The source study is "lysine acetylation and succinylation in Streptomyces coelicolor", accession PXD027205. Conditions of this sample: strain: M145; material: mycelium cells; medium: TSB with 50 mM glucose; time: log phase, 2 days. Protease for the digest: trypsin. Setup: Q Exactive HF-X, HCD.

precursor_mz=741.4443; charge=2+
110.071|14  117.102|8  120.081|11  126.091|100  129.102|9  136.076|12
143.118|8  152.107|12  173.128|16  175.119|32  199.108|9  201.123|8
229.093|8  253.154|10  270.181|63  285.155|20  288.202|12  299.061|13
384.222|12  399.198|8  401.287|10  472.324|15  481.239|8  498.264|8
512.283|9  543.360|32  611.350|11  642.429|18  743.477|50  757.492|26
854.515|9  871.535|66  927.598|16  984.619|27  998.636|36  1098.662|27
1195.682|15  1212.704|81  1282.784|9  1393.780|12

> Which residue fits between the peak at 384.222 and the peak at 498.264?
Delta = 114.042; match: asparagine (N) (residue mass 114.043).

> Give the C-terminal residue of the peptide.
R (arginine).

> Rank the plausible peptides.
VK(ac)NNLQTVAALLR
Conf.: 99%

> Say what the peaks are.
126.09 = K(ac)-NH3 immonium, 1212.70 = y11, 871.54 = y8, 270.18 = b2, 743.48 = y7, 543.36 = y5, 175.12 = y1, 1098.66 = y10, 984.62 = y9, 285.16 = internal K(ac)N, 642.43 = y6, 173.13 = internal TV-CO, 1195.68 = y11-NH3, 472.32 = y4, 384.22 = b3, 288.20 = y2, 611.35 = b5, 253.15 = b2-NH3, 401.29 = y3, 854.52 = y8-NH3, 512.28 = internal K(ac)NNL, 399.20 = internal K(ac)NN, 481.24 = b4-NH3, 143.12 = K(ac) immonium, 498.26 = b4, 201.12 = internal TV, 229.09 = internal NN

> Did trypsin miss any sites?
None.